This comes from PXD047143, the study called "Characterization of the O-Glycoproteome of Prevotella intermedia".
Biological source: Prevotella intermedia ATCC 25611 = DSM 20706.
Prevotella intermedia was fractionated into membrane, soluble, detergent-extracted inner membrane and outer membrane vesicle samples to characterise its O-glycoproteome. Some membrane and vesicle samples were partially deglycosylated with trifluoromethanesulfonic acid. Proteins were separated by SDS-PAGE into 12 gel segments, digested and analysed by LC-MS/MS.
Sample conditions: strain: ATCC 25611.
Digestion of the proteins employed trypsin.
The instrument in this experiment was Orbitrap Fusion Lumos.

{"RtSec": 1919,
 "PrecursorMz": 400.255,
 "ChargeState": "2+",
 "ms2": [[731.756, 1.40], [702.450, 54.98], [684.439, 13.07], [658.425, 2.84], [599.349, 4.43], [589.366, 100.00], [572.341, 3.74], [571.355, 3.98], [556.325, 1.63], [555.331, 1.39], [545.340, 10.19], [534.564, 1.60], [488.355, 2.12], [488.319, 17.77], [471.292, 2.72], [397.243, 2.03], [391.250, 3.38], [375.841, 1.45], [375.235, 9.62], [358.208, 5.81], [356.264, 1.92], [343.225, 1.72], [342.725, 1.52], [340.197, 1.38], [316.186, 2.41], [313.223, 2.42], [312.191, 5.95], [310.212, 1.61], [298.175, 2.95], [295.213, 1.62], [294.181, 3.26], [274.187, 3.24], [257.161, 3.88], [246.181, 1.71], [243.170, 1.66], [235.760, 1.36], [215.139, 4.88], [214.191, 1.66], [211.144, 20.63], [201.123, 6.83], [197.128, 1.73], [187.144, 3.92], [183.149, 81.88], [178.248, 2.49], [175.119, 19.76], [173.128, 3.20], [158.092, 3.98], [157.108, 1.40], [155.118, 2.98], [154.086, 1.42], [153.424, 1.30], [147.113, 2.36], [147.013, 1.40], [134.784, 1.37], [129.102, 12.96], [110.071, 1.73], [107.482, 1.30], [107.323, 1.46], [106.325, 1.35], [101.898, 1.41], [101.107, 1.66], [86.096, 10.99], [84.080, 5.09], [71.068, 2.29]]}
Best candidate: PITLTVR
Chance of being right: 0.50
Competing matches: PLTLTVR 0.50
Measured neutral mass: 798.495 Da
Annotation (top candidate):
589.366: y5
183.149: a2
702.450: y6
211.144: b2
175.119: y1
488.319: y4
684.439: y6-H2O
86.096: imm L/I
375.235: y3
201.123: internal-TV
312.191: b3
358.208: y3-NH3
215.139: internal-IT
571.355: y5-H2O
158.092: y1-NH3
187.144: internal-IT-CO
257.161: y2-NH3
572.341: y5-NH3
391.250: p-H2O++
294.181: b3-H2O
274.187: y2
173.128: internal-TV-CO
298.175: internal-TLT-H2O
471.292: y4-NH3
316.186: internal-TLT
197.128: internal-IT-H2O
342.725: y6-H2O++
157.108: y1-H2O